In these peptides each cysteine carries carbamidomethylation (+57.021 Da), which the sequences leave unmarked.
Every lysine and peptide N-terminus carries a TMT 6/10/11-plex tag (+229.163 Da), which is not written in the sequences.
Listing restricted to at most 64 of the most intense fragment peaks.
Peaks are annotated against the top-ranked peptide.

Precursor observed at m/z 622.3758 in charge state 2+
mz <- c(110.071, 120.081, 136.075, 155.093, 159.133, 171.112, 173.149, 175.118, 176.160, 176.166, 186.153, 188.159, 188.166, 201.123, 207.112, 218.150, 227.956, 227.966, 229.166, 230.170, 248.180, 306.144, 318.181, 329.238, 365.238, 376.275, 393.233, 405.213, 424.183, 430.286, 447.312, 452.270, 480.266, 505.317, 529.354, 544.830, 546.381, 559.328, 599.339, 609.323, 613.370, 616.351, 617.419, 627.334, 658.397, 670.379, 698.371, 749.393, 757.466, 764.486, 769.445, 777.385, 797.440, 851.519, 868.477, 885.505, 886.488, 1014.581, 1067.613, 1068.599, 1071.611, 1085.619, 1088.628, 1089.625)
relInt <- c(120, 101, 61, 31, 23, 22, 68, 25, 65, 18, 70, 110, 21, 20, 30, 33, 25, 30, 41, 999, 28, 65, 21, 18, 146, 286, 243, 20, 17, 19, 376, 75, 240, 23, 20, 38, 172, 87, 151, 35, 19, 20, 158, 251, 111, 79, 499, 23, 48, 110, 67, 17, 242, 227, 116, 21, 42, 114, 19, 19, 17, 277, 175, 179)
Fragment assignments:
- whole tag, 230.17
- b_4, 698.37
- y_2, 447.31
- y_1, 376.28
- b_3, 627.33
- b_1, 393.23
- b_5, 797.44
- b_2, 480.27
- y_6, 851.52
- y_3, 546.38
- y_4, 617.42
- a_3, 599.34
- a_1, 365.24
- b_6, 868.48
- y_5, 764.49
- immonium F, 120.08
- a_4, 670.38
- a_2, 452.27
- a_5, 769.45
- SFA internal, 306.14
- immonium Y, 136.08
- b_3-H2O, 609.32
- AV internal, 171.11
- FAV internal, 318.18
- y_3-NH3, 529.35
- SFAV internal, 405.21
- y_2-NH3, 430.29
- p-H2O 2+, 613.37
Peptide matches:
1. YSFAVAK, probability 99%
Modified residues: only the fixed ones
Elemental formula: C54[13C]8H96N10[15N]2O14
Share of listed intensity explained: 70%
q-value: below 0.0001
From protein: Bent, isoform F (bt, D1YSG0)
Residues: 8894-8900
Neutral mass: 1242.737 Da

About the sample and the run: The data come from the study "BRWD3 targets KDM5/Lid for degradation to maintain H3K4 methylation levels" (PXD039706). Species of origin: Drosophila melanogaster. Sample conditions: material: embryos; time: 18-24 h after egg laying; extract: anti-HA immunoprecipitation; mixed conditions: BRWD3-HA IP and Oregon-R control IP, 3 replicates each. The sample was digested using trypsin. Instrument: Orbitrap Fusion, HCD.